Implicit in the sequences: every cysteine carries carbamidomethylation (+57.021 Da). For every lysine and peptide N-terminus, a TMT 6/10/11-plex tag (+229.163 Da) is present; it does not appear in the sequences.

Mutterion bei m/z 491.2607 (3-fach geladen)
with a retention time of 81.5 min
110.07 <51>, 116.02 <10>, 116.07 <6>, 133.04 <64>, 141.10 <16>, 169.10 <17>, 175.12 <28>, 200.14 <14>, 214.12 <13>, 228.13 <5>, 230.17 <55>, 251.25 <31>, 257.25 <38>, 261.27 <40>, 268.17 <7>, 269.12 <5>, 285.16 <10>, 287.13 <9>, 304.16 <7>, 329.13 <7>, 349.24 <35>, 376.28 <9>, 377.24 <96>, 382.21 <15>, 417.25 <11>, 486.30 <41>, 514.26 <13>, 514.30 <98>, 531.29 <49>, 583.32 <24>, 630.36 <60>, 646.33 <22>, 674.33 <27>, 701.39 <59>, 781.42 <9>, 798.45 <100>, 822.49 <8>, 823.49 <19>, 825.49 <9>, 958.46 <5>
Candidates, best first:
- FHCPAVNIER: confident, 99%
Molecular formula: C62[13C]4H103N18[15N]O17S
Calculated monoisotopic mass: 1470.7605 Da
Precursor error: -0.1 ppm
Bond coverage: 9 of 9
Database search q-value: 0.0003
Precursor neutral mass: 1470.760 Da
Order taken from the database: none
Explained peaks:
* 175.12 = y1
* 304.16 = y2
* 417.25 = y3
* 531.29 = y4
* 630.36 = y5
* 701.39 = y6
* 798.45 = y7
* 377.24 = b1
* 514.30 = b2
* 674.33 = b3
* 287.13 = y2-NH3
* 514.26 = y4-NH3
* 781.42 = y7-NH3
* 349.24 = a1
* 486.30 = a2
* 646.33 = a3
* 141.10 = PA-CO internal
* 169.10 = PA internal
* 200.14 = NI-CO internal
* 214.12 = VN internal
* 228.13 = NI internal
* 268.17 = PAV internal
* 285.16 = AVN internal
* 329.13 = CPA internal
* 382.21 = PAVN internal
* 110.07 = immonium H
* 133.04 = immonium C(cam)
* 230.17 = tag ion

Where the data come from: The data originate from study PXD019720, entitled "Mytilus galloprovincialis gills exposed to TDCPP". Organism: Mytilus galloprovincialis. Experimental condition: run type: fraction series; material: gills; mixed conditions: control, solvent control (acetone) and TDCPP 10 µg/L at 7 and 28 days; extract: high pH reversed-phase peptide fraction; fraction: fraction 5. Proteolysis: trypsin. Data were collected on LTQ Orbitrap Elite.